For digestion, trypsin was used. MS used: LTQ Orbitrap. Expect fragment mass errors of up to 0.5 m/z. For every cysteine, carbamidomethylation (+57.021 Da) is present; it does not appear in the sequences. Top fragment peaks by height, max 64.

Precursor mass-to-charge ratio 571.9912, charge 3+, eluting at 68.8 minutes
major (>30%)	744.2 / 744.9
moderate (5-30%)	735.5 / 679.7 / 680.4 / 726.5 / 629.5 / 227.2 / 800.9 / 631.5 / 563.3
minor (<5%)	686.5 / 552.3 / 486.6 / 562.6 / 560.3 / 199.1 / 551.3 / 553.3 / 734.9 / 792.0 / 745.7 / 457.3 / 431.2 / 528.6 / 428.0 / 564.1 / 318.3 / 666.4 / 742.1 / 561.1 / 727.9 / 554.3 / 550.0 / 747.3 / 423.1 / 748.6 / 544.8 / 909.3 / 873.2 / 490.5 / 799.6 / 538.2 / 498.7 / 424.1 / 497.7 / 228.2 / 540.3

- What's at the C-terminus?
  R, that is, arginine.

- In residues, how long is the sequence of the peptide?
  15 residues in total.

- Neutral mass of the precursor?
  Applying (m/z − 1.00728) × 3 yields 1712.952 Da.

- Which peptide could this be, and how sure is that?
  LLETLGDVEIAELHR(+6.02)
Conf.: 99%

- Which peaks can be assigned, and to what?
  744.9 (y13++); 735.5 (y13-H2O++); 679.7 (y12++); 726.5 (y6-H2O); 629.5 (y11++); 227.2 (b2); 800.9 (y14++); 631.5 (y5); 552.3 (b5-H2O); 560.3 (y4); 199.1 (a2); 792.0 (y14-H2O++); 457.3 (b4)

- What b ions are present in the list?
  b2 and b4.

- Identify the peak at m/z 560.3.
  At m/z 560.3 the ion is y4, which denotes the last 4 residues (ELHR), charge 1+.